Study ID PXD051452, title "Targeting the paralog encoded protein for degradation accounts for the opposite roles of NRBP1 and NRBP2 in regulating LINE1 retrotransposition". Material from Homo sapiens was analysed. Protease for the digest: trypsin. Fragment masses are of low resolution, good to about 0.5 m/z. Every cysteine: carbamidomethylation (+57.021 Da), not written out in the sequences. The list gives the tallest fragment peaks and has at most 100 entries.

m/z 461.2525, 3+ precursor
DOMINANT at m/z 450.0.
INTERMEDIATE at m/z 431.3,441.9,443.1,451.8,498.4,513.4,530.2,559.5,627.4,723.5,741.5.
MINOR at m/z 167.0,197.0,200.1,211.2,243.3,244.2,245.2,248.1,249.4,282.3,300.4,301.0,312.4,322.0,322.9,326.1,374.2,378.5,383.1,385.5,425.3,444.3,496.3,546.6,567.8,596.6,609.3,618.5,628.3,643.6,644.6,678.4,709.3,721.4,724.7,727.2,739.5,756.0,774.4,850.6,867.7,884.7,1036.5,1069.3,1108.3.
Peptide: KALEAQNEIHTK
Probability correct: 99%
Calculated monoisotopic mass: 1380.7361 Da | Precursor mass error: -0.3 ppm | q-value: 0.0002 | Source protein: Unconventional myosin-Vc (MYO5C, Q9NQX4)
Fragment ions: 200.1 [b2]; 378.5 [b7^2]; 425.3 [b4-NH3]; 496.3 [b5-NH3]; 498.4 [y4]; 513.4 [b5]; 567.8 [b10^2]; 627.4 [y5]; 628.3 [y5 isotope]; 723.5 [y6-H2O]; 741.5 [y6]; 884.7 [b8]